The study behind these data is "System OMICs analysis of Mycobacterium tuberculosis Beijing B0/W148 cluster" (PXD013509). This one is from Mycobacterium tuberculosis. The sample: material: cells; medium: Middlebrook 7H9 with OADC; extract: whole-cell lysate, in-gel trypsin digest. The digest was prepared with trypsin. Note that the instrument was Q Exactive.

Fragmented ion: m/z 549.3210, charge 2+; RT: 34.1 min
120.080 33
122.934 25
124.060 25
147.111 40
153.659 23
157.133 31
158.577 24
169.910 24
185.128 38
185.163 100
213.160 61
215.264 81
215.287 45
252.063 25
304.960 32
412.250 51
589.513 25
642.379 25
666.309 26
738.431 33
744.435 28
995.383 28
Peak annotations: y1 (147.111), y4 (412.250), b2 (213.160), a2 (185.163), immonium F (120.080)
Rank 1: IVFPTGAPPAK
Assignment confidence: high
Formula: C53H84N12O13
Theoretical neutral mass: 1096.6281 Da
Intensity explained: 35%
Cleavages seen: 3 of 10
Organism: Mycobacterium tuberculosis